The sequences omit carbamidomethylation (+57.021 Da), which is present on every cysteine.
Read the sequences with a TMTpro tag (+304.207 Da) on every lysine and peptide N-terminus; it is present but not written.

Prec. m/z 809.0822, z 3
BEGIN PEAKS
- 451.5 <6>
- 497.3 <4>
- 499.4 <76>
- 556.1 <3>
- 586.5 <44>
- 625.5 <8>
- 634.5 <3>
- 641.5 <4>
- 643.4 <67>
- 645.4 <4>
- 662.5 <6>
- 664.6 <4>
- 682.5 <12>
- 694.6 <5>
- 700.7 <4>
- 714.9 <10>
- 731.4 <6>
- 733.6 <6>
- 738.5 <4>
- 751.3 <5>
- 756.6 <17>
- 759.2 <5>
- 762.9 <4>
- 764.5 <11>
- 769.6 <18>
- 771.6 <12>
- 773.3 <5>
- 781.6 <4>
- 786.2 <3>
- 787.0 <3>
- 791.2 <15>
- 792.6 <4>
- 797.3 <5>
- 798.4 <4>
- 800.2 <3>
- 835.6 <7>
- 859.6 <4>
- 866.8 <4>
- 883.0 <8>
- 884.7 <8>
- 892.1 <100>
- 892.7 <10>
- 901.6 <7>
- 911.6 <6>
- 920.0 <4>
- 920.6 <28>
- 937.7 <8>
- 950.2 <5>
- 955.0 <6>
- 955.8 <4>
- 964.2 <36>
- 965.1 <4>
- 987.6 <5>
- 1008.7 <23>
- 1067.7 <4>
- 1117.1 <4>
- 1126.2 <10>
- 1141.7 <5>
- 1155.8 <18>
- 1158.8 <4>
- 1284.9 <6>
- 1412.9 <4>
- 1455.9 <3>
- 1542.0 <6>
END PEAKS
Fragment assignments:
499.4,y(4)
586.5,y(5)
643.4,y(6)
756.6,y(7)
884.7,y(8)
1141.7,y(10)
682.5,b(3)
769.6,b(4)
937.7,b(6)
1008.7,b(7)
1155.8,b(8)
1284.9,b(9)
1412.9,b(10)
835.6,b(12)++
892.1,b(13)++
920.6,b(14)++
964.2,b(15)++
1126.2,b(18)++
625.5,y(6)-H2O
738.5,y(7)-H2O
664.6,b(3)-H2O
911.6,b(14)-H2O++
1067.7,b(17)-H2O++
771.6,b(11)++ or y(14)-H2O++
Peptide call: TEFSPAAFEQEQLGSPQVR, 0.99
PTMs: only the fixed ones
Precursor error: +0.1 ppm
Bond coverage: 13 of 18
Protein: Mastermind-like protein 1 (MAML1, Q92585)
Location: 300-318
Precursor neutral mass: 2424.225 Da

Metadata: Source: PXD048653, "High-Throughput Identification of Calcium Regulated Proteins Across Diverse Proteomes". This one is from Homo sapiens. Recorded for this sample: strain: HEK293T; material: cell lysate, soluble fraction after heating; treatment: thermal gradient 42-62 °C (PISA). Digested with trypsin. Measured on Orbitrap Eclipse (CID). Fragments were measured at unit resolution, so match them within 0.5 m/z.